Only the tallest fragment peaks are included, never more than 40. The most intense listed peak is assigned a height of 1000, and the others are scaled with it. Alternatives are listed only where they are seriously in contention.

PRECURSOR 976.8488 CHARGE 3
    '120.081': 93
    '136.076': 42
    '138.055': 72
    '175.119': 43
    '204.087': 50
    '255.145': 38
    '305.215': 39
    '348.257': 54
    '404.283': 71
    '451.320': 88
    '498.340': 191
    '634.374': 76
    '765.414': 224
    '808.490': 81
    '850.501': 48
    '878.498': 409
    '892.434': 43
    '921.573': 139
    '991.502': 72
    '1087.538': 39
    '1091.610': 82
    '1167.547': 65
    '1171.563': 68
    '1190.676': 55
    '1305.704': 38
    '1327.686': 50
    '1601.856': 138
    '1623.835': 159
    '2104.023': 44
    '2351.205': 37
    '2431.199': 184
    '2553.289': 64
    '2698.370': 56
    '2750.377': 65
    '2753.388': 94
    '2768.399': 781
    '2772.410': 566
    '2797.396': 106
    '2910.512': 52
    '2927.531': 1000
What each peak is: 175.119 is y1 +R, 892.434 is b6, 991.502 is b7 +V, 1087.538 is b8-NH3, 120.081 is imm F, 305.215 is intact tag
Candidate: (tmtpro)-DAEASNVLVGEVDFLDTPFIAFVR
Confidence in the match: 60%
Not ruled out: -

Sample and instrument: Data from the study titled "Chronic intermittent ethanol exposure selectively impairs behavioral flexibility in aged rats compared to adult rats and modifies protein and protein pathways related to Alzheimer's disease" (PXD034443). The sample was sourced from Rattus norvegicus. Experimental condition: material: hippocampus; time: aged (70 weeks old at start); tmt mix: ethanol gavage and water gavage rats; fraction: 23. Protein digestion was performed with trypsin. Acquired on Q Exactive HF.